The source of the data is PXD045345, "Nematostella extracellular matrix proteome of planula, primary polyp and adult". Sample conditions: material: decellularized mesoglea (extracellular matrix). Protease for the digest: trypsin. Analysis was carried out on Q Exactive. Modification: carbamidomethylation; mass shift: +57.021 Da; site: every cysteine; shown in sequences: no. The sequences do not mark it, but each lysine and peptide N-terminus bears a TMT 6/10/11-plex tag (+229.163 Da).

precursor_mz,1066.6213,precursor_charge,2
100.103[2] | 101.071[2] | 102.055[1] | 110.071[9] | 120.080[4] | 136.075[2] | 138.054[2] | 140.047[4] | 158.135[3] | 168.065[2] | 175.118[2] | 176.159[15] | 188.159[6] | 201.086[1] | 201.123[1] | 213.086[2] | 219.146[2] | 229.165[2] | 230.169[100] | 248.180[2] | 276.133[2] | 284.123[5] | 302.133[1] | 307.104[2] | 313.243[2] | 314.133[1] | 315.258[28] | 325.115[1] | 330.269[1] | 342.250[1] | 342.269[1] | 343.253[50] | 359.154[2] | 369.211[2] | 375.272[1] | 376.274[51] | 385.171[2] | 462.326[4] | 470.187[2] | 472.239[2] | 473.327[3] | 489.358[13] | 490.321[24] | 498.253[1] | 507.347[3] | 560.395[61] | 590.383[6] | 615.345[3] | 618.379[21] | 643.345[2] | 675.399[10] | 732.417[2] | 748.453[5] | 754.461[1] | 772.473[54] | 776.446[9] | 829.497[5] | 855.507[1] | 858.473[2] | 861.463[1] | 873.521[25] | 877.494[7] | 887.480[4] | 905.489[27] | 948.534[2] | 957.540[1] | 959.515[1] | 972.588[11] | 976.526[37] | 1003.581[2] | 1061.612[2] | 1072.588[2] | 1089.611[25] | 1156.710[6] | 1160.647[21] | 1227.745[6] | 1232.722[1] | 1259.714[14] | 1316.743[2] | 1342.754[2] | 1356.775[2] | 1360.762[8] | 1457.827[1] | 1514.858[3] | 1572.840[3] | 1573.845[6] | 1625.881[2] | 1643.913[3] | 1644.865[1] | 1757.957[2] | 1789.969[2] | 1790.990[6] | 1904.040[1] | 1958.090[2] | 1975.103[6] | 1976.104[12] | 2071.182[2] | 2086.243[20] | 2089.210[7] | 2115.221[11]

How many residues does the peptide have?
Number of residues: 16.

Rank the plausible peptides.
IFQGTEAIAVTPDALK (very high)

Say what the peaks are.
  101.071 Imm-Q
  102.055 Imm-E
  120.080 Imm-F
  201.086 internal EA
  201.123 internal VT
  213.086 internal PD
  230.169 tag ion
  276.133 internal FQ
  284.123 internal PDA
  302.133 internal TEA
  314.133 internal TPD
  315.258 a_1+
  343.253 b_1+
  359.154 internal GTEA
  369.211 internal AVTP
  376.274 y_1+
  385.171 internal TPDA
  462.326 a_2+
  489.358 y_2+
  490.321 b_2+
  560.395 y_3+
  590.383 a_3+
  618.379 b_3+
  675.399 b_4+
  748.453 a_5+
  754.461 y_5-H2O+
  772.473 y_5+
  776.446 b_5+
  855.507 y_6-H2O+
  873.521 y_6+
  877.494 a_6+
  887.480 b_6-H2O+
  905.489 b_6+
  948.534 a_7+
  972.588 y_7+
  976.526 b_7+
  1061.612 a_8+
  1072.588 b_8-NH3+
  1089.611 b_8+
  1156.710 y_9+
  1160.647 b_9+
  1227.745 y_10+
  1259.714 b_10+
  1342.754 b_11-H2O+
  1360.762 b_11+
  1457.827 b_12+
  1514.858 y_13+
  1572.840 b_13+
  1625.881 b_14-H2O+
  1789.969 y_15+

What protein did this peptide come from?
endopeptidase La (NEMVEDRAFT_v1g136650, A7SXE9), residues 608 to 623.

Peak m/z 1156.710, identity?
m/z 1156.710 is assigned as y_9+, that is, the last 9 residues (IAVTPDALK), charge 1+.